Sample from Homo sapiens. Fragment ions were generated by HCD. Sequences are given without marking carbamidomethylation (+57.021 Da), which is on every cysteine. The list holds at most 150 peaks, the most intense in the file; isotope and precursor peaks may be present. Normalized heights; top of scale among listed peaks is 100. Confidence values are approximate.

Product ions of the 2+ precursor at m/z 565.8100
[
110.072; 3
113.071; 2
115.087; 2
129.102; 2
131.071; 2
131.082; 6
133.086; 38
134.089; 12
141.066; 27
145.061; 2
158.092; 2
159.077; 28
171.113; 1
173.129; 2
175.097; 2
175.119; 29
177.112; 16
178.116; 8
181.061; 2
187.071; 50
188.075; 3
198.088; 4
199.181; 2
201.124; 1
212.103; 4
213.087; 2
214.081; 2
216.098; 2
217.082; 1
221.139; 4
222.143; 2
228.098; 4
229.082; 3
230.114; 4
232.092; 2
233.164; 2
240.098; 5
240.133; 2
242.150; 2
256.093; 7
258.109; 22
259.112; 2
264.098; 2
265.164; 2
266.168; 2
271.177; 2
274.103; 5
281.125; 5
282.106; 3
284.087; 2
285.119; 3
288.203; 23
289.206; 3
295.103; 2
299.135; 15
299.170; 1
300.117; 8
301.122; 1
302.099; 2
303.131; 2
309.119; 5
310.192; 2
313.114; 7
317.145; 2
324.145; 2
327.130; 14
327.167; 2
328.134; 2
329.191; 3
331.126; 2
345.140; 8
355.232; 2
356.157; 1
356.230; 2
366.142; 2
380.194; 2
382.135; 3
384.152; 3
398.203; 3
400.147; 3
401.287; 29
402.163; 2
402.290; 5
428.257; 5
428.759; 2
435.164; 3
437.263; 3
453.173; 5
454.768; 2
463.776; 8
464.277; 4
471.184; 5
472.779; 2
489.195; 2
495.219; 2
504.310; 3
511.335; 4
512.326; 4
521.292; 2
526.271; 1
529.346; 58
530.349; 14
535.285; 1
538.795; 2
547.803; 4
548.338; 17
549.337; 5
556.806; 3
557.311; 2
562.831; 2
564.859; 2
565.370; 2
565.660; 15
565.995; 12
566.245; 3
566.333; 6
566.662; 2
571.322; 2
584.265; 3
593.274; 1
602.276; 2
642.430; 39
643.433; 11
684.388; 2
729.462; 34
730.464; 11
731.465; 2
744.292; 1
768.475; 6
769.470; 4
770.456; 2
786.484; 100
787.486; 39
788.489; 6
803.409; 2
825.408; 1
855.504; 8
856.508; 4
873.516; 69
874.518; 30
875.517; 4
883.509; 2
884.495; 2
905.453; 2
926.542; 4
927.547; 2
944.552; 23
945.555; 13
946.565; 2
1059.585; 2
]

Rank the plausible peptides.
ADASGSIQLLR
Probability: 99%
Alternative assignments: none close

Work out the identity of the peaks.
{"786.484": "y7+", "873.516": "y8+", "529.346": "y4+", "187.071": "b2+", "787.486": "y7+ 13C", "642.430": "y5+", "729.462": "y6+", "874.518": "y8+ 13C", "175.119": "y1+", "401.287": "y3+", "159.077": "a2+", "944.552": "y9+", "288.203": "y2+", "258.109": "b3+", "530.349": "y4+ 13C", "327.130": "b4-H2O+", "945.555": "y9+ 13C", "730.464": "y6+ 13C", "643.433": "y5+ 13C", "345.140": "b4+", "463.776": "y9-H2O++", "855.504": "y8-H2O+", "256.093": "int DAS-H2O", "768.475": "y7-H2O+", "788.489": "y7+ 13C2", "428.257": "y8-H2O++", "240.098": "b3-H2O+", "471.184": "b6-H2O+", "402.290": "y3+ 13C", "274.103": "int DAS", "230.114": "a3+", "875.517": "y8+ 13C2", "926.542": "y9-H2O+", "856.508": "y8-H2O+ 13C", "198.088": "int ASG-H2O", "511.335": "y4-H2O+", "464.277": "y9-H2O++ 13C", "188.075": "b2+ 13C", "584.265": "b7-H2O+", "289.206": "y2+ 13C", "384.152": "b5-H2O+", "556.806": "precursor-H2O++", "437.263": "y8++", "946.565": "y9+ 13C2", "428.759": "y8-H2O++ 13C", "489.195": "b6+", "927.547": "y9-H2O+ 13C", "303.131": "int ASGS", "402.163": "b5+", "173.129": "int SI-CO", "317.145": "a4+", "472.779": "y9++", "331.126": "int DASG", "242.150": "int IQ", "259.112": "b3+ 13C", "356.230": "y6-H2O++", "158.092": "y1-NH3+", "557.311": "precursor-H2O++ 13C", "521.292": "y10-H2O++", "328.134": "b4-H2O+ 13C", "271.177": "y2-NH3+", "145.061": "int SG", "216.098": "int ASG", "355.232": "int IQL", "1059.585": "y10+", "602.276": "b7+", "232.092": "int SGS", "214.081": "int SGS-H2O", "731.465": "y6+ 13C2", "201.124": "int SI", "825.408": "b9-H2O+"}

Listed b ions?
b2, b3, b4, b5, b6 and b7.

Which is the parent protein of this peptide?
Diphthine methyltransferase (DPH7, Q9BTV6), residues 110 to 120.

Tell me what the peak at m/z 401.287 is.
It is y3+ at m/z 401.287: the last 3 residues (LLR), charge 1+.